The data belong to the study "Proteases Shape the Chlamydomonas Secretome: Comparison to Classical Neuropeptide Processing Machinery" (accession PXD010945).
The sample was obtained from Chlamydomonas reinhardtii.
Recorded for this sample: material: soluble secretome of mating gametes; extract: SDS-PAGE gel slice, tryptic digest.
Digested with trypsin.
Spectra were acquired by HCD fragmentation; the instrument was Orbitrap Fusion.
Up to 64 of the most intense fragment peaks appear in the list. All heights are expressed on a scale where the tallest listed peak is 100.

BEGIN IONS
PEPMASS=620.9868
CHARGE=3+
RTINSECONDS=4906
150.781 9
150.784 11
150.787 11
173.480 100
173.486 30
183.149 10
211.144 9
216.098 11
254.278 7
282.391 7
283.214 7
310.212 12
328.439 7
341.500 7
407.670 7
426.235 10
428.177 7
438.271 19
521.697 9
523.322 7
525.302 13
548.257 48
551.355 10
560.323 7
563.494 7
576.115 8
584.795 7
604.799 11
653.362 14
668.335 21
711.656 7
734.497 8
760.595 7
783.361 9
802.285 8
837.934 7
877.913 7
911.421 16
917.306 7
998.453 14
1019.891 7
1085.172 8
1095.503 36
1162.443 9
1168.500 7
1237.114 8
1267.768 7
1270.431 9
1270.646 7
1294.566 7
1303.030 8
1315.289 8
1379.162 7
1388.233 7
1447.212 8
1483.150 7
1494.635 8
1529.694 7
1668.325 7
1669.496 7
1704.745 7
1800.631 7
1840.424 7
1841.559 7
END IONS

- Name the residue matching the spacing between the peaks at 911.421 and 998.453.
  Gap: 87.032 | Match: serine (S) | Residue mass: 87.032

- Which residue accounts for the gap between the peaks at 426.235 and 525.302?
  They sit 99.067 apart, and that matches valine (V) (residue mass 99.068).

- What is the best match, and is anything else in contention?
  TNPIVQIPSQDGTSFTR
Estimated probability: 0.99

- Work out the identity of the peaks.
  y10++ 548.26, y10 1095.50, y6 668.34, int. PIVQ 438.27, y8 911.42, y9 998.45, b6 653.36, b5 525.30, int. PIV 310.21, b2 216.10, y11++ 604.80, int. PIVQI 551.36, b4 426.24, y7 783.36, int. PSQD 428.18

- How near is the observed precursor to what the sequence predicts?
  With a calculated m/z of 620.9865, the error comes to +0.4 ppm.

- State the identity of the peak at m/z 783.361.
  The m/z 783.361 peak is y7, meaning the last 7 residues (DGTSFTR), charge 1+.